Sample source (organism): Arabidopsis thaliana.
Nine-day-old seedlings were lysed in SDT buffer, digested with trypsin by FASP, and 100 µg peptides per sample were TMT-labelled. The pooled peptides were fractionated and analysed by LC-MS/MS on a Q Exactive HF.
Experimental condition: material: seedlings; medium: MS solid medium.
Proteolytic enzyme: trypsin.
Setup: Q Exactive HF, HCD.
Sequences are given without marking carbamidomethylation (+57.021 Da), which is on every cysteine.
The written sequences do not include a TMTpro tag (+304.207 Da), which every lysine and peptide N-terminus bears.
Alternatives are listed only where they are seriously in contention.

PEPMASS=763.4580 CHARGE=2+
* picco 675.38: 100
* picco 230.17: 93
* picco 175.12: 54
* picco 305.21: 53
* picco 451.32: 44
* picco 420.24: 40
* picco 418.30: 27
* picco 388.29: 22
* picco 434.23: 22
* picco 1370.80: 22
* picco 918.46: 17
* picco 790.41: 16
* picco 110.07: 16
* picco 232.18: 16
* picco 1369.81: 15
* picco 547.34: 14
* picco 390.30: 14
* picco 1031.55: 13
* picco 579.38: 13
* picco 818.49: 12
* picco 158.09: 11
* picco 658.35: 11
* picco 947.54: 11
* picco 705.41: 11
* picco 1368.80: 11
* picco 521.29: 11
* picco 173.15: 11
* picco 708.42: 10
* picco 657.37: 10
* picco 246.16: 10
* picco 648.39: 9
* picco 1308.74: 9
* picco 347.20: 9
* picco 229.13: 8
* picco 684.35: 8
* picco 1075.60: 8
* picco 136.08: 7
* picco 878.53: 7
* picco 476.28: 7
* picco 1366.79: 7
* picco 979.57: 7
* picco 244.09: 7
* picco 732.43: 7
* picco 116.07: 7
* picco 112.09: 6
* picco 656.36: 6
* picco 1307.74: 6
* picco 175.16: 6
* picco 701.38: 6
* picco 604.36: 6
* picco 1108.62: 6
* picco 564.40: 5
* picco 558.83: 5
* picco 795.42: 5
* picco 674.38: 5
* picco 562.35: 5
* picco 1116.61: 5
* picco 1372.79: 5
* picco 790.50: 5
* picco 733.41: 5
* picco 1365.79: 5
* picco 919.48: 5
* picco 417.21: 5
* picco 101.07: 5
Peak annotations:
305.21  cleaved tag
451.32  y1
418.30  b1
547.34  b2
390.30  a1
579.38  y2
818.49  b5
947.54  b6
705.41  b4
708.42  y3
648.39  b3
1075.60  b7
878.53  y5
979.57  y6
1108.62  y7
562.35  y2-NH3
790.50  a5
101.07  immonium Q
Top hit: LETGLEQK (confidence 99%)
Chemical formula: C55[13C]14H118N12[15N]4O21 | Mass error: +0.4 ppm | Share of listed intensity explained: 27% | Bonds covered: 7 of 7